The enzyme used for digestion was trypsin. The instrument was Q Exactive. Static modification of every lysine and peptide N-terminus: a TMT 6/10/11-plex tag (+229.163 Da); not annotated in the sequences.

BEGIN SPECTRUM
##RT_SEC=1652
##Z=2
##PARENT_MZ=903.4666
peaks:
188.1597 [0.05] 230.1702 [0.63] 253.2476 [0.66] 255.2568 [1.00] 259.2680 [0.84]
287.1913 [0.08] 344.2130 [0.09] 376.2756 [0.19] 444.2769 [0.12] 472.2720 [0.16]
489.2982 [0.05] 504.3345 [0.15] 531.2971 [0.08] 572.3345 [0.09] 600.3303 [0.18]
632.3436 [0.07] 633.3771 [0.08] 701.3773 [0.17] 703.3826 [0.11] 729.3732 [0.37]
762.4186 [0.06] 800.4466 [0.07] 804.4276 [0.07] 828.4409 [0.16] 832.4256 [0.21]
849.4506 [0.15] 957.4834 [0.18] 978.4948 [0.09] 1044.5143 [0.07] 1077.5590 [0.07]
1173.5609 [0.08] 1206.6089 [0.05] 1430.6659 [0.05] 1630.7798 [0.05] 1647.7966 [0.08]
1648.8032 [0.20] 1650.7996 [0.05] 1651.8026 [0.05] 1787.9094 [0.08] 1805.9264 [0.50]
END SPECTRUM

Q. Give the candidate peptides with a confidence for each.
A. GGQQEVESEEQK
ID confidence: firm, 99%

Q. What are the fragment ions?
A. {"whole tag": 230.1702, "b1": 287.1913, "b2": 344.2130, "y1": 376.2756, "a3": 444.2769, "b3": 472.2720, "y2": 504.3345, "a4": 572.3345, "b4": 600.3303, "y3": 633.3771, "a5": 701.3773, "b5": 729.3732, "y4": 762.4186, "a6": 800.4466, "b6": 828.4409, "y5-NH3": 832.4256, "y5": 849.4506, "b7": 957.4834, "y6": 978.4948, "b8": 1044.5143, "y7": 1077.5590, "b9": 1173.5609, "y8": 1206.6089, "b11": 1430.6659, "p": 1805.9264}

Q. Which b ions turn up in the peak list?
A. b1, b2, b3, b4, b5, b6, b7, b8, b9 and b11.

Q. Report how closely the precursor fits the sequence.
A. The error is -1.2 ppm, given a calculated m/z of 903.4677.

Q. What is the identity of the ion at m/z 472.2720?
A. m/z: 472.2720 | Ion: b3 | Description: the first 3 residues (GGQ), charge 1+

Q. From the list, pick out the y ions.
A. y1, y2, y3, y4, y5, y6, y7 and y8.